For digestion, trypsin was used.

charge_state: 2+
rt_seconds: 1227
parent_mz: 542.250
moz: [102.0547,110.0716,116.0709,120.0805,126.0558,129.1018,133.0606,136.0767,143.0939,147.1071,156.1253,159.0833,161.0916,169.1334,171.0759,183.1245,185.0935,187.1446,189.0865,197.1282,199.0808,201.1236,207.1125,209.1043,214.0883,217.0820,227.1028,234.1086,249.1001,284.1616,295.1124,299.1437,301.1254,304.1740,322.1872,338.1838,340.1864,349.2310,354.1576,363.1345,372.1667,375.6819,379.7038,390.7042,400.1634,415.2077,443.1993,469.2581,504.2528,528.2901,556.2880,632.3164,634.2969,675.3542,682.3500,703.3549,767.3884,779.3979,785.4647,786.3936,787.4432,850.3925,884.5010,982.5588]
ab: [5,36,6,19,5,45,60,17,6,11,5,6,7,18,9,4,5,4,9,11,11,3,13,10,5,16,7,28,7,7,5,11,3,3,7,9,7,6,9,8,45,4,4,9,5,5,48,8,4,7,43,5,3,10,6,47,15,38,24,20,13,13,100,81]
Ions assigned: 133.0606 is y(1); 234.1086 is y(2); 372.1667 is b(3); 443.1993 is b(4); 556.2880 is b(5); 703.3549 is b(6); 850.3925 is b(7); 217.0820 is y(2)-17; 363.1345 is y(3)-18; 354.1576 is b(3)-18; 786.3936 is b(7)-64; 207.1125 is a(2); 415.2077 is a(4); 528.2901 is a(5); 322.1872 is internal HAL; 469.2581 is internal HALF; 110.0716 is Imm-H; 120.0805 is Imm-F; 136.0767 is Imm-Y
Possible sequences:
  AYHALFM[Oxidation]TN [99%]
Calculated monoisotopic mass: 1082.4855 Da
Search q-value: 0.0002
Measured neutral mass: 1082.485 Da
Cleavage: one end was not made by the enzyme
Order not fixed by the main ion series: A1-H3